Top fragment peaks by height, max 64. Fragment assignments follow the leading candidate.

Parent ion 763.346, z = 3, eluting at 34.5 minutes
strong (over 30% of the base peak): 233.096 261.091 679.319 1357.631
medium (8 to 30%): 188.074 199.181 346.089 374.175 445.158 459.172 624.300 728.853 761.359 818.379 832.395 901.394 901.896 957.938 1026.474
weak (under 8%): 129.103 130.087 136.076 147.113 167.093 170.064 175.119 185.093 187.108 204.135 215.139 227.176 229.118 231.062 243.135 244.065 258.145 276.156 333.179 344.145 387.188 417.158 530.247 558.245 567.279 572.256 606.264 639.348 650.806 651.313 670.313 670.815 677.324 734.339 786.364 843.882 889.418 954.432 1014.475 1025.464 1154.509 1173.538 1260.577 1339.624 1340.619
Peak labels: 129.103 -> y1-H2O, 130.087 -> y1-NH3, 136.076 -> Imm-Y, 147.113 -> y1, 185.093 -> int. PS, 199.181 -> int. II-CO, 215.139 -> int. EI-CO, 227.176 -> int. II, 229.118 -> int. ID, 231.062 -> int. DD, 233.096 -> a2, 243.135 -> int. EI, 258.145 -> y2-H2O, 261.091 -> b2, 276.156 -> y2, 344.145 -> int. IDD, 346.089 -> int. DDD, 374.175 -> b3, 387.188 -> y3-NH3, 445.158 -> int. DDDV, 459.172 -> int. IDDD, 567.279 -> y4, 624.300 -> y5, 670.313 -> y11-H2O++, 670.815 -> y11-H2O++ isotope, 679.319 -> y11++, 728.853 -> y12++, 734.339 -> int. PSFH[Carbamidomethyl]AH, 761.359 -> y6, 786.364 -> y13++, 832.395 -> y7, 843.882 -> y14++, 901.394 -> y15++, 901.896 -> y15++ isotope, 957.938 -> y16++, 1014.475 -> y17++, 1026.474 -> y8, 1173.538 -> y9, 1260.577 -> y10, 1339.624 -> y11-H2O, 1340.619 -> y11-H2O isotope, 1357.631 -> y11
Suggested sequence: MEIIDDDVPSFH[Carbamidomethyl]AHGYQEK (40%); else MEIIDDDVPSFHAH[Carbamidomethyl]GYQEK (35%)
Observed mass: 2287.016 Da

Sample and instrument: The sample was taken from Homo sapiens. Recorded for this sample: material: lens fiber cells; extract: urea-insoluble fraction. The peptides come from proteins digested with trypsin. The fragmentation method was HCD, and the measurements were made on Q Exactive.